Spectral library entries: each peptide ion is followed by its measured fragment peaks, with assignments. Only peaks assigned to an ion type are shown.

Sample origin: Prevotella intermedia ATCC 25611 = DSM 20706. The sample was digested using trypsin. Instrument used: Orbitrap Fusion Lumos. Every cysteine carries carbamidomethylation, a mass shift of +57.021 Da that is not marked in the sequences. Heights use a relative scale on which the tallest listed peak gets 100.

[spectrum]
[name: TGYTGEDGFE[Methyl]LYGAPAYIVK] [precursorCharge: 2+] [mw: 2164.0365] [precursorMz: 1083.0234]
ProductMz	rel_int	Annotation
120.080	7	imm F
129.102	9	y1-H2O
136.075	63	imm Y
147.113	16	y1
159.076	8	b2
169.097	10	internal-AP
221.092	5	internal-GY
246.181	16	y2
265.118	8	internal-YT
277.154	7	internal-LY
288.119	8	internal-TGE
304.128	6	b3-H2O
322.139	21	b3
332.160	28	internal-PAY
348.155	9	internal-GFE[Methyl]
359.265	17	y3
403.146	10	internal-TGED
405.176	9	b4-H2O
423.187	14	b4
445.244	33	internal-PAYI
462.198	6	b5-H2O
522.328	17	y4
544.313	16	internal-PAYIV
591.239	9	b6-H2O
609.252	7	b6
690.418	100	y6
706.270	7	b7-H2O
724.282	8	b7
761.454	13	y7
763.291	7	b8-H2O
818.476	56	y8
910.357	10	b9-H2O
981.539	57	y9
1053.411	8	b10-H2O
1094.623	29	y10
1166.496	9	b11-H2O
1237.681	25	y11
1384.757	8	y12
1441.769	20	y13
1475.622	10	b14
1556.801	10	y14
1557.800	16	y14 M+1
How sure: fairly confident, 90%